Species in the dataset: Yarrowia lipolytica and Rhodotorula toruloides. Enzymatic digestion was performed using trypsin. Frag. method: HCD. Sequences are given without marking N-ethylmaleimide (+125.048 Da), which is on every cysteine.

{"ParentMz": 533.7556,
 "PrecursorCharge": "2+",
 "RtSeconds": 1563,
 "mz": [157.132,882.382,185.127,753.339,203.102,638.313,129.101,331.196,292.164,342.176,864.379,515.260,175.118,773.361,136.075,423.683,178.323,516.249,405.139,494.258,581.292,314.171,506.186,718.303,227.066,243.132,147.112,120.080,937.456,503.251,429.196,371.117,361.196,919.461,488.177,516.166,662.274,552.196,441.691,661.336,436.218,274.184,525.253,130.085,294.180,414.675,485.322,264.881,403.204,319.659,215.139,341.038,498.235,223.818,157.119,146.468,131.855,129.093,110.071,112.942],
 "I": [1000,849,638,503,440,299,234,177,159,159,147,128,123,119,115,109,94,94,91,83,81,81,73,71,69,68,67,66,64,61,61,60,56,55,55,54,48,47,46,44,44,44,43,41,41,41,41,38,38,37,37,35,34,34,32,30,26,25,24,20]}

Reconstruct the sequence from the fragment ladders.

Neutral mass 1065.497 Da (precursor m/z 533.7556, 2+).

y ladder (C-terminus first), start = water + proton (19.018):
y2 203.102: +184.084 = tentatively P + S, order unknown
y3 331.196: +128.094 = K
y4 494.258: +163.062 = Y
y5 581.292: +87.034 = S
y6 638.313: +57.021 = G
y7 753.339: +115.026 = D
y8 882.382: +129.043 = E
From: last y ion; to: whole peptide (MH+); difference: 184.12 = tentatively A + L/I, order unknown

b series (read from the N-terminus; start 1.007, a proton):
b2 185.127: +184.120 = tentatively A + L/I, order unknown
b3 314.171: +129.044 = E
b4 429.196: +115.025 = D

Partial sequence: <gap 184.120>EDGSYK<gap 184.084>.

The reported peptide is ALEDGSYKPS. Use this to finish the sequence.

184.120 = AL (calculated 184.121)
184.084 = PS (calculated 184.085)
Total: 1065.498 Da calculated, 1065.497 Da from the precursor.

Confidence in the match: confident, 99%
Labelled peaks: imm(Y) 136.075, a2 157.132, b2 185.127, y2 203.102, internal-LE-CO 215.139, internal-LE 243.132, internal-YK 292.164, b3 314.171, y6++ 319.659, y3 331.196, b4 429.196, internal-GSYK 436.218, y8++ 441.691, y4 494.258, y9++ 498.235, y5 581.292, y6 638.313, b7-H2O 718.303, y7 753.339, y8-H2O 864.379, y8 882.382